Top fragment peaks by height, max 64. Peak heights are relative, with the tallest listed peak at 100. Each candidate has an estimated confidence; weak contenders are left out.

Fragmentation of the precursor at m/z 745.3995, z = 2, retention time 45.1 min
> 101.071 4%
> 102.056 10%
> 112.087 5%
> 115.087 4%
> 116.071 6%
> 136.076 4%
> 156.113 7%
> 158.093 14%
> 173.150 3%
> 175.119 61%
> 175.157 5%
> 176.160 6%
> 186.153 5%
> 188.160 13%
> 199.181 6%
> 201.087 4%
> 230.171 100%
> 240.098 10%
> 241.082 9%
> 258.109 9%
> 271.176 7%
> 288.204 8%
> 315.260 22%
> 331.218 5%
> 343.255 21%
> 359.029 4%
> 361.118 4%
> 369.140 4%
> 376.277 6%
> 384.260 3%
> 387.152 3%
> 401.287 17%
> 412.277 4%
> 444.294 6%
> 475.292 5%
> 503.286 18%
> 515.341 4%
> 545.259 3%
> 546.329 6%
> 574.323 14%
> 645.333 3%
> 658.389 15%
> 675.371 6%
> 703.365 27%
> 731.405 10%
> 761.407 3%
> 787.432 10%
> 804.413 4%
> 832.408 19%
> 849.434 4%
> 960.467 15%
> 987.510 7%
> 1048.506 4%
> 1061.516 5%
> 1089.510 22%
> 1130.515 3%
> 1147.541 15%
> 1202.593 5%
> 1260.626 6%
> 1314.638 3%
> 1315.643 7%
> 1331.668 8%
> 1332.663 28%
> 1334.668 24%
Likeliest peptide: (tmt)-LC(cam)AEEQELLR [0.99]
Elemental formula: C60[13C]4H109N16[15N]O21S; Theoretical neutral mass: 1488.7809 Da; Mass error: +2.4 ppm; Bonds covered: 9 of 9; Source protein: Cell division cycle protein 16 homolog (Cdc16, Q8R349); Measured neutral mass: 1488.784 Da; Stretches of unproven order: none
Annotation:
230.171 cleaved tag
175.119 y1
703.365 b4
315.260 a1
1089.510 b7
343.255 b1
832.408 b5
503.286 b2
401.287 y3
658.389 y5
960.467 b6
1147.541 y9
574.323 b3
158.093 y1-NH3
102.056 immonium E
240.098 int EQ-H2O
787.432 y6
258.109 int EQ
288.204 y2
987.510 y8
271.176 y2-NH3
546.329 a3
675.371 a4
475.292 a2
112.087 immonium R-NH3
1061.516 a7
1202.593 b8
361.118 int C(cam)AE
369.140 int EEQ-H2O
804.413 a5
101.071 immonium Q
201.087 int AE
384.260 y3-NH3
387.152 int EEQ
1130.515 y9-NH3

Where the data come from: The biological material was derived from Mus musculus. Recorded for this sample: strain: C57BL/6 background; material: tibialis anterior muscle; health: mixed: healthy and Duchenne muscular dystrophy models; time: 16 weeks of age; multiplexed genotypes: wild type, mdx, mdx52 (3 mice each); fraction: IEF fraction 33. Proteolytic enzyme: trypsin. The instrument was Q Exactive, and the fragmentation method was HCD.